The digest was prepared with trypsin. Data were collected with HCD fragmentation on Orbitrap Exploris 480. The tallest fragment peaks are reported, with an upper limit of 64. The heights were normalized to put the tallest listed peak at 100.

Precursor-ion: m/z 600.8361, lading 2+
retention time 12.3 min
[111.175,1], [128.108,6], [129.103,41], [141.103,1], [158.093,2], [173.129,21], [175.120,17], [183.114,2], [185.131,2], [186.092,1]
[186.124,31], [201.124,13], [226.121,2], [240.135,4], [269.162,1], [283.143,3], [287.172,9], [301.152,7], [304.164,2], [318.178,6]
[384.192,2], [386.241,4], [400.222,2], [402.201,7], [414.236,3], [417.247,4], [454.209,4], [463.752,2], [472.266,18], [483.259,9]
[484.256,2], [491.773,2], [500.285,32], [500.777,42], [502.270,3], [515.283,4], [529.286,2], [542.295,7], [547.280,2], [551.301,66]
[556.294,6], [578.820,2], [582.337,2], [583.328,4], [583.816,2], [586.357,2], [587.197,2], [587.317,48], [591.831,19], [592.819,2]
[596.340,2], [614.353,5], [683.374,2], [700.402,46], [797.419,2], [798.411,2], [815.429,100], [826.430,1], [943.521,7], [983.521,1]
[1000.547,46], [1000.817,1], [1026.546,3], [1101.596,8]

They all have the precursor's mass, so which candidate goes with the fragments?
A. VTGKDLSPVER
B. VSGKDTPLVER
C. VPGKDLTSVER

Answer A: VTGKDLSPVER.

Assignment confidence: 0.99
Fragment assignments:
  815.429 y7
  551.301 y10²⁺
  587.317 y5
  700.402 y6
  1000.547 y9
  500.777 y9²⁺
  500.285 y4
  186.124 GK internal
  173.129 a2
  591.831 precursor-H2O²⁺
  472.266 y8²⁺
  175.120 y1
  201.124 b2
  287.172 TGK internal
  483.259 b5-H2O
  1101.596 y10
  402.201 TGKD internal
  542.295 y10-H2O²⁺
  301.152 GKD internal
  943.521 y8
  614.353 b6
  240.135 b3-H2O
  386.241 b4
  1026.546 b10
  414.236 GKDL internal
  586.357 a6
  463.752 y8-NH3²⁺
  491.773 y9-H2O²⁺
  304.164 y2
  683.374 b7-H2O
  183.114 b2-H2O
  797.419 y7-H2O
  158.093 y1-NH3
  596.340 b6-H2O
  983.521 y9-NH3
  269.162 TGK-H2O internal